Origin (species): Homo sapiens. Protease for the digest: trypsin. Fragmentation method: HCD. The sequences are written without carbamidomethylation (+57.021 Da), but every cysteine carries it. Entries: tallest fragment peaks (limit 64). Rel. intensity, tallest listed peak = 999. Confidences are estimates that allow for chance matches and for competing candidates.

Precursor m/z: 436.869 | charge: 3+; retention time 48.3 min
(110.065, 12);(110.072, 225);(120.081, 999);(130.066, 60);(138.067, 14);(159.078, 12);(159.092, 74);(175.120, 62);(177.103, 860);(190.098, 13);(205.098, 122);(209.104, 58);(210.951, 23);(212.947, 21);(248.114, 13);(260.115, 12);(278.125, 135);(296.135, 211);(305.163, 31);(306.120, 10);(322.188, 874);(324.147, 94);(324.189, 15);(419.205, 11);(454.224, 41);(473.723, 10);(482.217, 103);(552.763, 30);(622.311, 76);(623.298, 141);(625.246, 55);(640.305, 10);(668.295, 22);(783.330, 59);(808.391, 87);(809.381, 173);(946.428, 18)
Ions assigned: 175.120 = y1, 322.188 = y2, 623.298 = y4, 809.381 = y5, 946.428 = y6, 473.723 = y6^2, 552.763 = y8^2, 205.098 = b2, 305.163 = y2-NH3, 419.205 = y3-H2O, 482.217 = b5-H2O, 668.295 = b6-H2O, 177.103 = a2, 159.078 = internal SA, 209.104 = internal AH, 278.125 = internal SAH-H2O, 296.135 = internal SAH, 324.147 = internal HW, 110.072 = imm H, 120.081 = imm F, 159.092 = imm W
Best candidate: GFSAHWWN(+0.98)FR
Certainty: 0.99
Modified residues: deamidation on N8 | Elemental formula: C64H77N17O14 | Calculated mass: 1307.5836 Da | Protein's organism: Homo sapiens | Neutral mass: 1307.585 Da | Order not shown by the fragments: G1-F2, S3-A4, W7-N8